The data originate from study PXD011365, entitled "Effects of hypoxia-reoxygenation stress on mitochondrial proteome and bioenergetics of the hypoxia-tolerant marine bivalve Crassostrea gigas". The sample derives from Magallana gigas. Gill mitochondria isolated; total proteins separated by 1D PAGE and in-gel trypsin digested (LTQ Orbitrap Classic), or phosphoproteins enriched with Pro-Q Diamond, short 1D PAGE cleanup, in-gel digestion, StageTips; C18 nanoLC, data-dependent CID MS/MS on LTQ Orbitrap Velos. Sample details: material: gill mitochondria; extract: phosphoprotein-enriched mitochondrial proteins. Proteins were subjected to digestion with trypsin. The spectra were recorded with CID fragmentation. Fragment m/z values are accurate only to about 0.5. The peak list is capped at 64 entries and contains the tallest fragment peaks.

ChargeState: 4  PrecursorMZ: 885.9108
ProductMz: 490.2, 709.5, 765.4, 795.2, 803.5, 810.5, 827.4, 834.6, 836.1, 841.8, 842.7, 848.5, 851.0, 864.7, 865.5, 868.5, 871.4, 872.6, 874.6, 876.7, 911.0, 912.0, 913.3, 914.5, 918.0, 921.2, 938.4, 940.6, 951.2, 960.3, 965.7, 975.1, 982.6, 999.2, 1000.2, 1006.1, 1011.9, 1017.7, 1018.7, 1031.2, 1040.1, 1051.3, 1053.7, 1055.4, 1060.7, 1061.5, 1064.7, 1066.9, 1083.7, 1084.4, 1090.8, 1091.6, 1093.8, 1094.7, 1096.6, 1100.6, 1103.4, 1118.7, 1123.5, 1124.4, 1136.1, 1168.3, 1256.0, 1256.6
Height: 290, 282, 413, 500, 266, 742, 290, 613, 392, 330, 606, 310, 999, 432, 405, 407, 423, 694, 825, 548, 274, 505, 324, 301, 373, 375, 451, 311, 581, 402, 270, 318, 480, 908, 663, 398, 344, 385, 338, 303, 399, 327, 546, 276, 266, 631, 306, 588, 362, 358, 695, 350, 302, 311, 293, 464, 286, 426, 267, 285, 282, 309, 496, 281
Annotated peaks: y4 or b5 at 490.2 | y6 at 765.4 | b15²⁺ at 810.5 | y8 at 999.2 | y8 isotope at 1000.2 | y18²⁺ at 1083.7 | y29³⁺ at 1124.4
Leading candidate: GLATFSLTEDVLKDEYDDLSDLTSM[Oxidation]QM[Oxidation]ESVR
Assignment confidence: fairly confident
Chemical formula: C149H238N36O59S2
Theoretical neutral mass: 3539.6171 Da
Error: -0.9 ppm
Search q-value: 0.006
Neutral mass: 3539.614 Da